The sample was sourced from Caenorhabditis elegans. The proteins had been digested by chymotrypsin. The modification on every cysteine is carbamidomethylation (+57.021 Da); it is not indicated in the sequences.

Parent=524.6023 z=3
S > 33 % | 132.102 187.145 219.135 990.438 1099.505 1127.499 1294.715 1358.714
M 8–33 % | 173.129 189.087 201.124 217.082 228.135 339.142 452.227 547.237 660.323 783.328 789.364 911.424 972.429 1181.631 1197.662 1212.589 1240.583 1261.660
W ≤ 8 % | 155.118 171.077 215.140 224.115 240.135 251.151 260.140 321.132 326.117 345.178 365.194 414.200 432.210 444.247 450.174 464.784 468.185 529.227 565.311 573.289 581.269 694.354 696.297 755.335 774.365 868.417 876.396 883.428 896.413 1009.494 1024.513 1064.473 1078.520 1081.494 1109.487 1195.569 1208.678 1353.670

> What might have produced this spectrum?
SEKSDLESNHIISL (99%)

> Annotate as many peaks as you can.
132.102 y1 +L; 219.135 y2 +S; 217.082 b2 +SE; 345.178 b3 +K; 432.210 b4 +S; 547.237 b5 +D; 660.323 b6 +L; 789.364 b7 +E; 876.396 b8 +S; 990.438 b9 +N; 1127.499 b10 +H; 1240.583 b11 +I; 1353.670 b12 +I; 201.124 y2-H2O; 414.200 b4-H2O; 529.227 b5-H2O; 972.429 b9-H2O; 1109.487 b10-H2O; 189.087 a2; 1099.505 a10; 1212.589 a11; 251.151 int(HI); 321.132 int(SNH-H2O); 339.142 int(SNH); 365.194 int(NHI); 444.247 int(KSDL); 452.227 int(SNHI); 468.185 int(ESNH)

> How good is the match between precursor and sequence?
The error is +0.8 ppm, given a calculated m/z of 524.6019.

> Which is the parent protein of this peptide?
cathepsin X (cpz-2, P92005), residues 390 to 403.